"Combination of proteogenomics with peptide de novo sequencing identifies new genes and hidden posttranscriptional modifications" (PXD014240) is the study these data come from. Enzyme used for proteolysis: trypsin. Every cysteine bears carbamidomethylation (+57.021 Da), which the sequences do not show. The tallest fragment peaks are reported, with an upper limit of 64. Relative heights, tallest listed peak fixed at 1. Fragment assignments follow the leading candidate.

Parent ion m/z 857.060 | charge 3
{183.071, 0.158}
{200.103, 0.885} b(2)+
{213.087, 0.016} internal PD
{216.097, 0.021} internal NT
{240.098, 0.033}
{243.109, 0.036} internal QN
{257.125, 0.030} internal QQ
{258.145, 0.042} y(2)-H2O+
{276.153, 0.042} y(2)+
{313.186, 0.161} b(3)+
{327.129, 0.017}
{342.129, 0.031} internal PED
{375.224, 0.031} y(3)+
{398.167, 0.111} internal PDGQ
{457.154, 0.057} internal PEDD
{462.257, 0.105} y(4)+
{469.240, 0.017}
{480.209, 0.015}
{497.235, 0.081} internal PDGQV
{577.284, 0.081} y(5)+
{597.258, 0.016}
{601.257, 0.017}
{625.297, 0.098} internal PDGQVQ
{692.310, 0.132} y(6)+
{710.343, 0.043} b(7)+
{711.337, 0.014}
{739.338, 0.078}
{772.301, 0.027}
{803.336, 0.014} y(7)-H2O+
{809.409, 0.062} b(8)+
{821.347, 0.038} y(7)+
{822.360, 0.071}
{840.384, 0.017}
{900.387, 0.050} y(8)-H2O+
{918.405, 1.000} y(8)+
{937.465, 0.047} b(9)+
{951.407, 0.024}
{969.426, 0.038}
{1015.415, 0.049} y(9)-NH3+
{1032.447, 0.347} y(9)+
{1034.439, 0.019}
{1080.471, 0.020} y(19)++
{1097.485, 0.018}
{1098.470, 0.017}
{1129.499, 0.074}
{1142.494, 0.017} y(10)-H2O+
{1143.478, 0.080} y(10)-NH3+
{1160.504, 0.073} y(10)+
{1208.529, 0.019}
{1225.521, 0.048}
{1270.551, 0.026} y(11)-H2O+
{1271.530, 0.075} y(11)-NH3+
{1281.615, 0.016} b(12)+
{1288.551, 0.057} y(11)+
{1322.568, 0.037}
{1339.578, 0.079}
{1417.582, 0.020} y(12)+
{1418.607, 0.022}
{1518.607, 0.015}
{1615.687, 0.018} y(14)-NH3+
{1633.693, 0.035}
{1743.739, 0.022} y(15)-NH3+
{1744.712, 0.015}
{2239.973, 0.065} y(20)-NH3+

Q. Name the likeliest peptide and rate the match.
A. AQIPDGQVQNTEQQNPEDDSVEK (prob. 99%)